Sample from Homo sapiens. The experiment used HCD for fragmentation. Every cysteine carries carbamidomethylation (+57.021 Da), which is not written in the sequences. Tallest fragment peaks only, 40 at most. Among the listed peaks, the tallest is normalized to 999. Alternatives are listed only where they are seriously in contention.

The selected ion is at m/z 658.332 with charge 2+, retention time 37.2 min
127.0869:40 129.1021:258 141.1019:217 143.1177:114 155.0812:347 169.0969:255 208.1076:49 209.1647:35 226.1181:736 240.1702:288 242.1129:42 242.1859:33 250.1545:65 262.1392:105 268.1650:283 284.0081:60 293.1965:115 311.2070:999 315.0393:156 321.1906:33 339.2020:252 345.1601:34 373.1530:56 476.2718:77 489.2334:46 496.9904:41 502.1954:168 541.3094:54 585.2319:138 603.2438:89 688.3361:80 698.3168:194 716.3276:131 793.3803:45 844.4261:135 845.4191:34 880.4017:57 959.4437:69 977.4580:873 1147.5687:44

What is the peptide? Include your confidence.
APGIPSGMETLKD [99%]

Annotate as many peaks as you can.
y2 262.1392; y4 476.2718; y7 793.3803; y8 880.4017; y9 977.4580; y9++ 489.2334; y11 1147.5687; b2 169.0969; b3 226.1181; b4 339.2020; y9-H2O 959.4437; b3-H2O 208.1076; b4-H2O 321.1906; a2 141.1019; a4 311.2070; int. PG-CO 127.0869; int. PG 155.0812; int. PSG 242.1129; int. LK 242.1859; int. PGI 268.1650; int. PSGM 373.1530; int. PSGME 502.1954; int. PSGMET 603.2438

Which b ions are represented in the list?
b2, b3 and b4.

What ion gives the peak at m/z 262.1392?
m/z 262.1392 is labelled y2, which refers to the last 2 residues (KD), charge 1+.